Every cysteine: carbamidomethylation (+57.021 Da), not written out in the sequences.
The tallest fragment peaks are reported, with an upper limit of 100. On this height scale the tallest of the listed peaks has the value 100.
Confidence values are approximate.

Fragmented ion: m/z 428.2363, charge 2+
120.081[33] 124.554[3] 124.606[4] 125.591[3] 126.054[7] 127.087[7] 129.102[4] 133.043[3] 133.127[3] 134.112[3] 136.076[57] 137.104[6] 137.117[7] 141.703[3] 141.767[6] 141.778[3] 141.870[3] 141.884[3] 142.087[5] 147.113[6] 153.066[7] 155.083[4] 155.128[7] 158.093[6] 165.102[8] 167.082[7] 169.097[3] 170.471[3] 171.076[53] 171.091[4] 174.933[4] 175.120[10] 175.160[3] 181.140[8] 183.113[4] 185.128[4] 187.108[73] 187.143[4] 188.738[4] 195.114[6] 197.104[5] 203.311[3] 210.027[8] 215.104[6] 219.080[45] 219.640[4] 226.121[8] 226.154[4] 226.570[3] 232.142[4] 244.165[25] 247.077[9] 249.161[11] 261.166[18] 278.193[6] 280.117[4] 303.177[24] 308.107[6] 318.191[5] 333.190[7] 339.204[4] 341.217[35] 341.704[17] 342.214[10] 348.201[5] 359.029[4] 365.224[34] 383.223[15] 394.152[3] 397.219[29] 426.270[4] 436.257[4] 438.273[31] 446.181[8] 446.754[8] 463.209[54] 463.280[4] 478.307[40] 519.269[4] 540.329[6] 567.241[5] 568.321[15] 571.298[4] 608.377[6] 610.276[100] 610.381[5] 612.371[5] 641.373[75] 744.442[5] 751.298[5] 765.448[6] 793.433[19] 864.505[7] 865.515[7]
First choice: DVYLSPR[+6.0201]
Assignment confidence: confident
PTMs: a heavy SILAC label on R7; Molecular formula: C32[13C]6H60N10O12; Theoretical neutral mass: 854.4593 Da; Precursor error: -1.5 ppm; Share of listed intensity explained: 27%; Bond coverage: 5 of 6; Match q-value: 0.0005; Order not fixed by the main ion series: D1-V2
Assigned peaks:
641.373 y5
187.108 a2
136.076 immonium Y
478.307 y4
365.224 y3
261.166 y2-NH3
181.140 y1
278.193 y2
215.104 b2
348.201 y3-NH3

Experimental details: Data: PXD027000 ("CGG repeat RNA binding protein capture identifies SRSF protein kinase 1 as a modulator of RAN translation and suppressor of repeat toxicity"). Species sampled: Homo sapiens. Triplex SILAC HEK293T, PP7-tagged RNA baits captured with PCP-3xFLAG on M2 FLAG beads; on-bead DTT reduction and trypsin digestion; 50 cm PepMap C18 nano-LC, 180 min gradient; Orbitrap Fusion. The sample: strain: HEK293T; material: cells; extract: FLAG pull-down of PP7-tagged RNA. Enzymatic digestion was performed using trypsin. Instrument: Orbitrap Fusion; fragmentation: HCD.